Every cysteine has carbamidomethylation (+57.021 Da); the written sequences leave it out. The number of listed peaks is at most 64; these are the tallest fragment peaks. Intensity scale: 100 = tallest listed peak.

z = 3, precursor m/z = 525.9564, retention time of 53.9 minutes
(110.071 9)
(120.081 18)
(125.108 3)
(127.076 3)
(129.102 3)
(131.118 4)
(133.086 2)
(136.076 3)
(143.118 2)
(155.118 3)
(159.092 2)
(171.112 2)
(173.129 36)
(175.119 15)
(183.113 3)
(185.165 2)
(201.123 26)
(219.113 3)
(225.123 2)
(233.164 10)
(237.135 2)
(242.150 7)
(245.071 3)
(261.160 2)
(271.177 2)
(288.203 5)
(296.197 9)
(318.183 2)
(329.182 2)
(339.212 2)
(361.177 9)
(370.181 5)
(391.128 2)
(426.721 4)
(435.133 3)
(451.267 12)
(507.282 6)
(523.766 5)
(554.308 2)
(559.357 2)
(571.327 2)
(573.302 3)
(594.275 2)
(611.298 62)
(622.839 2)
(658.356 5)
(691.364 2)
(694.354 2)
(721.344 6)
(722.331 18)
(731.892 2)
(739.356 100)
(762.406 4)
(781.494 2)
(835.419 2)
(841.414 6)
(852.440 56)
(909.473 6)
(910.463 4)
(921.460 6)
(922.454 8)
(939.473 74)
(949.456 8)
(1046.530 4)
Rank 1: LFAVVHFASHQWK[Label:13C(6)], probability 90%
Modifications: a heavy SILAC label on K13
Monoisotopic mass: 1574.8453 Da
Precursor error: +1.3 ppm
Bond coverage: 9 of 12
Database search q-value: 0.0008
From protein: Large ribosomal subunit protein bL21m (Mrpl21, Q9D1N9)
Location: 99-111
Protein's organism: Mus musculus
Order not shown by the fragments: S9-Q11, W12-K13
Fragment assignments: 339.212 y2; 691.364 y5; 762.406 y6; 909.473 y7; 1046.530 y8; 523.766 y8++; 573.302 y9++; 622.839 y10++; 658.356 y11++; 731.892 y12++; 261.160 b2; 233.164 a2; 110.071 immonium H; 120.081 immonium F; 159.092 immonium W

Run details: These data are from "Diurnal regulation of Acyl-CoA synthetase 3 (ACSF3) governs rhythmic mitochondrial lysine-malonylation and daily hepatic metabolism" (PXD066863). The sample under study is from Mus musculus. Conditions of this sample: material: liver; genotype: Acsf3 knockdown (sh-Acsf3); time: 21 hour; extract: anti-malonyl-lysine antibody enrichment; spike-in: heavy SILAC liver reference mix. The digesting enzyme was trypsin. Acquisition: HCD on Orbitrap Exploris 480.